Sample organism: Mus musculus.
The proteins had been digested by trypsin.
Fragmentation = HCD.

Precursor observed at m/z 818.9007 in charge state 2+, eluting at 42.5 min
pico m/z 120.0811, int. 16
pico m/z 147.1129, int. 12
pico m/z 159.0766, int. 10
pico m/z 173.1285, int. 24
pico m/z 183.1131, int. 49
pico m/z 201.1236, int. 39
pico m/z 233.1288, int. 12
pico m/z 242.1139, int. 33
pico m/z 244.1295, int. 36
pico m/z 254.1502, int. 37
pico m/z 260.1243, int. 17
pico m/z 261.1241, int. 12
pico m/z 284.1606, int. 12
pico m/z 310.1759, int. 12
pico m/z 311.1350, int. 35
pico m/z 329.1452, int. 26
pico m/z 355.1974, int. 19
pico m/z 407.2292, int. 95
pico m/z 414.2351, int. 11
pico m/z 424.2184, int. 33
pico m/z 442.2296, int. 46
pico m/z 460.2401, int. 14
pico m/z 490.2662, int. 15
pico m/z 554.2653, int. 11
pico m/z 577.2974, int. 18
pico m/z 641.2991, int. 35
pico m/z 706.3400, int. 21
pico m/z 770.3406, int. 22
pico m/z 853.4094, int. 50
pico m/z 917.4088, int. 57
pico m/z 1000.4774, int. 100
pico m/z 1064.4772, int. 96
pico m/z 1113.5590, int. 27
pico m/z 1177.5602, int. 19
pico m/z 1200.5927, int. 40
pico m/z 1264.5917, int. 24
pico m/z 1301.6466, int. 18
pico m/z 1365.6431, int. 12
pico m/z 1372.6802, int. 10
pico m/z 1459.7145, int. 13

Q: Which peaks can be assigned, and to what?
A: 120.0811 (imm. F), 147.1129 (y1), 159.0766 (int. SA), 173.1285 (a2), 183.1131 (b2-18), 201.1236 (b2), 233.1288 (int. PY-28), 242.1139 (int. SAT-18), 254.1502 (b3-18), 260.1243 (int. SAT), 261.1241 (int. PY), 310.1759 (y2), 355.1974 (b4-18), 407.2292 (y3), 442.2296 (b5-18), 460.2401 (b5), 490.2662 (y4-64), 554.2653 (y4), 577.2974 (y5-64), 641.2991 (y5), 706.3400 (y6-64), 770.3406 (y6), 853.4094 (y7-64), 917.4088 (y7), 1000.4774 (y8-64), 1064.4772 (y8), 1113.5590 (y9-64), 1177.5602 (y9), 1200.5927 (y10-64), 1264.5917 (y10), 1301.6466 (y11-64), 1365.6431 (y11), 1372.6802 (y12-64), 1459.7145 (y13-64)

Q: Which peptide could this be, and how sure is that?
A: ISATSIFFESM(ox)PYK (almost certain, 99%)

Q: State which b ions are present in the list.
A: b2 and b5.